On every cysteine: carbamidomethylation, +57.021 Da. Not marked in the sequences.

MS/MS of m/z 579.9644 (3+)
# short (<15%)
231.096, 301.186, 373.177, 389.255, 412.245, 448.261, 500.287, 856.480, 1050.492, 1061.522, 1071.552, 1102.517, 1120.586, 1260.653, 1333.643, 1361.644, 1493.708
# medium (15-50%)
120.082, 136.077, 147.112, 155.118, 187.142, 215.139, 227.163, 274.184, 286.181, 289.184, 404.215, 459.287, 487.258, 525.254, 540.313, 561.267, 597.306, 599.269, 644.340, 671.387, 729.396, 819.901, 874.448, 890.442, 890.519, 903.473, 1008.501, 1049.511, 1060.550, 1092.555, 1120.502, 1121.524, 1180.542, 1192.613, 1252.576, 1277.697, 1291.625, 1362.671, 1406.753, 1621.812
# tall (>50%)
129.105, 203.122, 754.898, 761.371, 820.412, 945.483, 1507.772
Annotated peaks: {"147.112": "y1+", "289.184": "y3+", "459.287": "y5+", "1008.501": "y9+", "1277.697": "y11+", "1406.753": "y12+", "1507.772": "y13+", "819.901": "y14++", "1260.653": "y11-NH3+", "1621.812": "y14-NH3+", "203.122": "a2+", "136.077": "Imm-Y"}
Potential peptides:
#1 VMTEIREQYEAVAAK, very high
Modified residues: none
Chemical formula: C75H124N20O25S
Precursor mass error: -3.1 ppm
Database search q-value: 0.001
Neutral mass: 1736.871 Da
Residues whose order the peaks leave open: I5-R6, E7-E10, A11-V12

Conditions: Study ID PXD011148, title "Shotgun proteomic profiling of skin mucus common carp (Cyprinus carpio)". Species of origin: Cyprinus carpio. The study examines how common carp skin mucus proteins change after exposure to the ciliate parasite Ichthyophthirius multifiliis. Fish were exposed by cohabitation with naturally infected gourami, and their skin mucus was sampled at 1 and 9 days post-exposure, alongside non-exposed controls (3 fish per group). The proteins had been digested by trypsin. MS used: TripleTOF 5600.